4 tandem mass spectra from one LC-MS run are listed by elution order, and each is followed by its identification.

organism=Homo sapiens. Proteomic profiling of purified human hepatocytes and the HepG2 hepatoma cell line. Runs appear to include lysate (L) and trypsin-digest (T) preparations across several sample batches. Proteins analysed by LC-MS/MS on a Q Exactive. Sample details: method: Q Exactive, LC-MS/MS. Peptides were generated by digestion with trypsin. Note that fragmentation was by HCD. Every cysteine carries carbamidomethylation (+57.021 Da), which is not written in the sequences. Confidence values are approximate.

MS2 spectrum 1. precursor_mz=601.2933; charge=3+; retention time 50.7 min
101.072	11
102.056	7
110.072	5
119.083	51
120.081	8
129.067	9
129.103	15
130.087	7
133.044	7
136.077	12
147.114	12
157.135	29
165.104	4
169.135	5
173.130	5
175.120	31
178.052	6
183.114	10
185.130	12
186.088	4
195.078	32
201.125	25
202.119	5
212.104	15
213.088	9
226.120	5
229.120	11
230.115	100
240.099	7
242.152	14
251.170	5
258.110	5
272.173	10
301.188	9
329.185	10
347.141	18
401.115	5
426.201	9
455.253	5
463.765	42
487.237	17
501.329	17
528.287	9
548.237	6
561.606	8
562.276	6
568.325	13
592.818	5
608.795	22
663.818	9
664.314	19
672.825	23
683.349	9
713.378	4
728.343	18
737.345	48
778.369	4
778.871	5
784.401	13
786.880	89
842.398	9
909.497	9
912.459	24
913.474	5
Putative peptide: TQVEQ[Deamidated]CEPVNDAVRR
Match confidence: 0.99
PTMs: deamidation on Q5 | Formula: C72H120N24O28S | Backbone bonds with an ion: 7 of 14 | Residues whose order the peaks leave open: T1-Q2, Q5-C6, P8-D11, A12-R14
Fragment annotation: b2 (230.115); y13^2+ (786.880); y12^2+ (737.345); y8^2+ (463.765); y1 (175.120); VE-CO internal (201.125); y11^2+ (672.825); y11-NH3^2+ (664.314); y12-H2O^2+ (728.343); y4 (501.329); b2-H2O (212.104); VE internal (229.120); imm(Q) (101.072); b3 (329.185); y14-NH3^2+ (842.398); a3 (301.188); b2-NH3 (213.088); y11-H2O^2+ (663.818); y9^2+ (528.287); PVND internal (426.201); y8-NH3 (909.497); imm(E) (102.056); imm(C(cam)) (133.044); a2 (202.119); y8-NH3^2+ (455.253); y13-NH3^2+ isotope (778.871); y4^2+ (251.170); y6-NH3 (713.378); y13-NH3^2+ (778.369)

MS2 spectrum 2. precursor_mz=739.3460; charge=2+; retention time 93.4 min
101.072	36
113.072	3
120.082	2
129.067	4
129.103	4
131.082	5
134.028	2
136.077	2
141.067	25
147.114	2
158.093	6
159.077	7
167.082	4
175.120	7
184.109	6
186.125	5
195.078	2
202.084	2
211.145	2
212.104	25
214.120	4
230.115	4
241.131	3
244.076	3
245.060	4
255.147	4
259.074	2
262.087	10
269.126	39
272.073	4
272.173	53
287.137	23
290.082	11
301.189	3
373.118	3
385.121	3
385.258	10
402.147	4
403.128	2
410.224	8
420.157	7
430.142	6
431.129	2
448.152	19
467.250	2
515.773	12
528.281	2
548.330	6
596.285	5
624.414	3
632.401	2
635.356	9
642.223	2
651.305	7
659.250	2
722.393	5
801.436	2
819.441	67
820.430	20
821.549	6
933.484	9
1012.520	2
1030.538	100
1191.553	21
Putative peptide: GTQ[Deamidated]CPNPSSYIPR
Match confidence: 0.98
PTMs: deamidation on Q3 | Formula: C62H96N18O22S | Backbone bonds with an ion: 9 of 12 | Residues whose order the peaks leave open: G1-T2, Q3-C4, S9-Y10
Fragment annotation: y9 (1030.538); y7 (819.441); y2 (272.173); b2-H2O (141.067); PN internal (212.104); b4 (448.152); y9^2+ (515.773); Q[Deamidated]C internal (290.082); y3 (385.258); Q[Deamidated]C-CO internal (262.087); y8 (933.484); y5 (635.356); y7^2+ (410.224); y1 (175.120); b2 (159.077); y11-H2O^2+ (651.305); a4 (420.157); b4-H2O (430.142); y1-NH3 (158.093); PN-CO internal (184.109); y6 (722.393); a2 (131.082); y2-NH3 (255.147); y8^2+ (467.250); IP internal (211.145); imm(Y) (136.077); b6 (659.250); b4-NH3 (431.129); b6-NH3 (642.223); y7-H2O (801.436); y9-H2O (1012.520)

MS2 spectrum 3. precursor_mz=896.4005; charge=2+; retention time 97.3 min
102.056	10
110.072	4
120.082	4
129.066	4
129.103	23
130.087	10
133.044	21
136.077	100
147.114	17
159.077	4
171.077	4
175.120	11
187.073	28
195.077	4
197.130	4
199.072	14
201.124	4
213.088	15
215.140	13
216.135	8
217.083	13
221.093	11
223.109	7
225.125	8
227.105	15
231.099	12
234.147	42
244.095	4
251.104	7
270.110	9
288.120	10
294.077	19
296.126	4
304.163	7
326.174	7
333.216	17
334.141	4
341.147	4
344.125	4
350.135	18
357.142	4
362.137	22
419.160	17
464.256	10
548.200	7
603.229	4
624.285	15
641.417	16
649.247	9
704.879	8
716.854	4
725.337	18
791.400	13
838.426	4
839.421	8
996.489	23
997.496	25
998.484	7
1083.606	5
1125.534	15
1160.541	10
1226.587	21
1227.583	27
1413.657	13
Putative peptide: ESYGQ[Deamidated]TETGLTCMVSK
Match confidence: 0.99
PTMs: deamidation on Q5 | Formula: C73H118N18O30S2 | Backbone bonds with an ion: 11 of 15 | Residues whose order the peaks leave open: E1-S2, Y3-Q5, T8-G9
Fragment annotation: imm(Y) (136.077); y2 (234.147); GQ[Deamidated] internal (187.073); y11 isotope (1227.583); y9 isotope (997.496); y1-H2O (129.103); y9 (996.489); b3-H2O (362.137); y11 (1226.587); imm(C(cam)) (133.044); y6 (725.337); YGQ[Deamidated] internal (350.135); y1 (147.114); b4-H2O (419.160); y3 (333.216); y5 (624.285); y10 (1125.534); Q[Deamidated]T-H2O internal (213.088); b2-H2O (199.072); b2 (217.083); LT internal (215.140); Q[Deamidated]T internal (231.099); YG internal (221.093); a1 (102.056); GQ[Deamidated]T internal (288.120); y4 (464.256); y1-NH3 (130.087); GQ[Deamidated]T-H2O internal (270.110); b6-H2O (649.247); y2-H2O (216.135); SY internal (251.104); b5-H2O (548.200); SY-CO internal (223.109); y7 (838.426); LT-H2O internal (197.130); TG internal (159.077)

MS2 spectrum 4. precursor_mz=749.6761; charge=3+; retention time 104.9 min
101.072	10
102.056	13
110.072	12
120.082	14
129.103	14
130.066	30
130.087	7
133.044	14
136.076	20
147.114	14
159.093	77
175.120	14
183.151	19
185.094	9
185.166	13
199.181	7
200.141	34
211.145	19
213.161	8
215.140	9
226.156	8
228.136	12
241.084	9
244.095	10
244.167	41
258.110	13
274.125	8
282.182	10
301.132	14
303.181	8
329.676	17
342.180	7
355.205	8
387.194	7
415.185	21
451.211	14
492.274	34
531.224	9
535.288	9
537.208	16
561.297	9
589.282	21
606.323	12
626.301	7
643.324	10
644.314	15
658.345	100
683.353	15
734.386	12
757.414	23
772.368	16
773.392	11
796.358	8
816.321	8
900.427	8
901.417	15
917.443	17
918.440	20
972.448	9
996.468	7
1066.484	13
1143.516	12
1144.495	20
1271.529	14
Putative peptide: HYQ[Deamidated]TIQEAGDWCVPSTEPK
Match confidence: 0.98
PTMs: deamidation on Q3 | Formula: C98H143N25O34S | Backbone bonds with an ion: 13 of 18 | Residues whose order the peaks leave open: H1-Y2, Q3-T4, G9-D10, S15-E17
Fragment annotation: y6 (658.345); imm(W) (159.093); y2 (244.167); y7 (757.414); PSTE internal (415.185); y8 isotope (918.440); imm(Y) (136.076); b10 (1144.495); y8 (917.443); y6^2+ (329.676); b6 (772.368); b7 (901.417); b5 (644.314); b2 (301.132); imm(C(cam)) (133.044); y1-H2O (129.103); y1 (147.114); b7^2+ (451.211); QE internal (258.110); imm(E) (102.056); imm(H) (110.072); AGD internal (244.095); imm(Q) (101.072); TI internal (215.140); y5 (561.297); b8 (972.448); b4 (531.224); PS internal (185.094); y8-NH3 (900.427); y2-H2O (226.156); b5-H2O (626.301); y1-NH3 (130.087)